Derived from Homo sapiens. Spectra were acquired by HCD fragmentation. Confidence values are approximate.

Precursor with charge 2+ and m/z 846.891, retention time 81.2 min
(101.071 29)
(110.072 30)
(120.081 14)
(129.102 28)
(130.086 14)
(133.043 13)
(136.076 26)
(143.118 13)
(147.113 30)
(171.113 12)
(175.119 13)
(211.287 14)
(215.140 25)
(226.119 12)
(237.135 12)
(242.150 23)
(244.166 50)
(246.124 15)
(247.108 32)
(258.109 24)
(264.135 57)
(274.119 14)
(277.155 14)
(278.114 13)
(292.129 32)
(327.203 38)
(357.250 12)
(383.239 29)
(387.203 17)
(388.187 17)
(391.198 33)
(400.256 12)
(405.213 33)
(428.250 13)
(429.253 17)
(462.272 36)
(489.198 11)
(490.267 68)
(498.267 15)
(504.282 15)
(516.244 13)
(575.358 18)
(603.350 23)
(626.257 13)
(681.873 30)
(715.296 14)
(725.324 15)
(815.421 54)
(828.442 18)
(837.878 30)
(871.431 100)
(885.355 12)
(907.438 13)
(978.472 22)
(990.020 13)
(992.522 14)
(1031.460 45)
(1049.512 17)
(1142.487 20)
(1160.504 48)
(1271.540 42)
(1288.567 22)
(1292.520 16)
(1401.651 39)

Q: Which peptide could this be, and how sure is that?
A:
* QYLQQ(+0.98)C(+57.02)PFEDHVK (99%)

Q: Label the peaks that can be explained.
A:
* 147.113 = y1
* 383.239 = y3
* 498.267 = y4
* 871.431 = y7
* 1031.460 = y8
* 1160.504 = y9
* 1288.567 = y10
* 1401.651 = y11
* 292.129 = b2
* 405.213 = b3
* 129.102 = y1-H2O
* 130.086 = y1-NH3
* 1142.487 = y9-H2O
* 1271.540 = y10-NH3
* 274.119 = b2-H2O
* 387.203 = b3-H2O
* 388.187 = b3-NH3
* 1292.520 = b10-H2O
* 715.296 = b11-H2O²⁺
* 101.071 = a1
* 264.135 = a2
* 837.878 = prec-H2O²⁺
* 237.135 = internal HV
* 242.150 = internal LQ
* 258.109 = internal QQ(+0.98)
* 277.155 = internal YL
* 489.198 = internal PFED
* 626.257 = internal PFEDH
* 725.324 = internal PFEDHV
* 110.072 = imm. H
* 120.081 = imm. F
* 133.043 = imm. C(cam)
* 136.076 = imm. Y

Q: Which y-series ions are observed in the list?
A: y1, y3, y4, y7, y8, y9, y10 and y11.